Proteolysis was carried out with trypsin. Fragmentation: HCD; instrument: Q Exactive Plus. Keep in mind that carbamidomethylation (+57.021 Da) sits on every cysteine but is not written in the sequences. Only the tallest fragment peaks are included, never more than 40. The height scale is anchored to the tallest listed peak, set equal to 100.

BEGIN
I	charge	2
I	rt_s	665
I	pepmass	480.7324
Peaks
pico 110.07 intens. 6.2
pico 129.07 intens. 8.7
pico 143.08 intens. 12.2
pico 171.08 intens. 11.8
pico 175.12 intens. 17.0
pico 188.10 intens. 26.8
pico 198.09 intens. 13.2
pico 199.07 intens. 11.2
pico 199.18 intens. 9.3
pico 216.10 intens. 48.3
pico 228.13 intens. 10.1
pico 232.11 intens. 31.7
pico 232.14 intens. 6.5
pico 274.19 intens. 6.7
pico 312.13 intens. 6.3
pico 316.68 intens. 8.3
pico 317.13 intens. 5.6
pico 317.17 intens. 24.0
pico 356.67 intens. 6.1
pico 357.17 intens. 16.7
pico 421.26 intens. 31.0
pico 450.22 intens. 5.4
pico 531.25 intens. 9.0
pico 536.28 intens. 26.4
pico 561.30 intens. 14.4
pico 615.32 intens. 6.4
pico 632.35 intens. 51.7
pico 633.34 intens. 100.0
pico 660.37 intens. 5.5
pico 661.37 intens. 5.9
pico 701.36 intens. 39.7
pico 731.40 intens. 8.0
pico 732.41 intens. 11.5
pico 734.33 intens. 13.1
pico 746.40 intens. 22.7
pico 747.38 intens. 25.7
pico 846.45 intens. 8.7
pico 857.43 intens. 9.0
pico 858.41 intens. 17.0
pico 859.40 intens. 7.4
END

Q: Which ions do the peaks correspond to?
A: 701.36 (y7) | 232.11 (a2) | 175.12 (y1) | 531.25 (y5) | 232.14 (y2) | 317.13 (b3)

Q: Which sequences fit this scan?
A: CVGLSPDGR (0.99)

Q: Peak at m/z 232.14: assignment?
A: The ion y2 accounts for m/z 232.14: the last 2 residues (GR), charge 1+.

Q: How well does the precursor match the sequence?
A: Error in ppm: +0.8 (calculated m/z 480.7320).